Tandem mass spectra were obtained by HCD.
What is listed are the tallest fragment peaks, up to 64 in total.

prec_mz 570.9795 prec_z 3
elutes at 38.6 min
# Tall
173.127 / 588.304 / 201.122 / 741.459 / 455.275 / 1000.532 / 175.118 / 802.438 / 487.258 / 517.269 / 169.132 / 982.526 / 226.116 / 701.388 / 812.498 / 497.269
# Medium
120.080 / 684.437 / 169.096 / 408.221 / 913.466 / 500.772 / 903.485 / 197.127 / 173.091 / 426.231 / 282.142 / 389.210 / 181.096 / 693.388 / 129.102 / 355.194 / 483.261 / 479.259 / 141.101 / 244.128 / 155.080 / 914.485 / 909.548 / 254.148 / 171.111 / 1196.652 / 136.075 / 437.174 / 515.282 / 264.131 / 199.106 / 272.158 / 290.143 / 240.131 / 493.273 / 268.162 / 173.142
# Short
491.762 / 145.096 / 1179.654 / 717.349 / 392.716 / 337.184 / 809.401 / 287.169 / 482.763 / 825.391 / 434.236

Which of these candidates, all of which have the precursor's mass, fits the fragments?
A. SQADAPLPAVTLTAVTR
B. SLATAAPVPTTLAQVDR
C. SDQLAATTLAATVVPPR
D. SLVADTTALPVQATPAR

Best fit: B
The number of matched b and y ions is 1 for A, 14 for B, 1 for C and 3 for D.

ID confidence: very strong, 99%
Assigned peaks: int. AP-CO (141.101), int. AT-CO (145.096), int. AT-H2O (155.080), int. AP (169.096), int. PV-CO (169.132), int. PT-CO (171.111), int. AT (173.091), a2 (173.127), y1 (175.118), int. PT-H2O (181.096), int. PV (197.127), int. PT (199.106), b2 (201.122), int. ATA-H2O (226.116), int. AAP (240.131), int. ATA (244.128), b3-H2O (254.148), int. APV (268.162), b3 (272.158), y2 (290.143), b4-H2O (355.194), y3 (389.210), y7-H2O(2+) (392.716), b5-H2O (426.231), y9-H2O(2+) (491.762), b6-H2O (497.269), y9(2+) (500.772), b6 (515.282), y4 (517.269), y5 (588.304), b8-H2O (693.388), y6 (701.388), y7 (802.438), y8 (903.485), y9-H2O (982.526), y9 (1000.532), y11 (1196.652)